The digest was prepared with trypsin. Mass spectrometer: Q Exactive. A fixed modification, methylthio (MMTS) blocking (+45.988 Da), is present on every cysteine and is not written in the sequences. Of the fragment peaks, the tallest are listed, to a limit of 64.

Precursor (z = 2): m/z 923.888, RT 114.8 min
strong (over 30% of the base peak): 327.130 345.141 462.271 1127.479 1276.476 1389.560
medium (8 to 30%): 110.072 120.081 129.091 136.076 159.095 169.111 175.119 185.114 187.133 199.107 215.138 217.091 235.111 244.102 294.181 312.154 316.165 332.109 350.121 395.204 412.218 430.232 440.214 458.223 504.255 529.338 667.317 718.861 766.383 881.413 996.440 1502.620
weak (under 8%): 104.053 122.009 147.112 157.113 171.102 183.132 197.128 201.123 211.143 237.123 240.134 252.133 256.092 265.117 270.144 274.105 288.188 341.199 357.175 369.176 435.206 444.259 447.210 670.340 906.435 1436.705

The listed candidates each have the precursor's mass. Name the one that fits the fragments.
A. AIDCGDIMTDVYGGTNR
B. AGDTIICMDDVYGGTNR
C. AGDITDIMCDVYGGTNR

Choice B (AGDTIICMDDVYGGTNR). Matched b and y fragment ions: 5 for A, 11 for B and 8 for C.

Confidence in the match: 99%
Annotated peaks:
m/z 1276.476: y11
m/z 1389.560: y12
m/z 327.130: b4-H2O
m/z 345.141: b4
m/z 1127.479: y10
m/z 440.214: b5-H2O
m/z 766.383: y7
m/z 458.223: b5
m/z 881.413: y8
m/z 996.440: y9
m/z 667.317: y6
m/z 430.232: a5
m/z 175.119: y1
m/z 504.255: y5
m/z 215.138: internal-TI
m/z 136.076: imm Y
m/z 274.105: internal-GDT
m/z 197.128: internal-TI-H2O
m/z 256.092: internal-GDT-H2O
m/z 104.053: imm M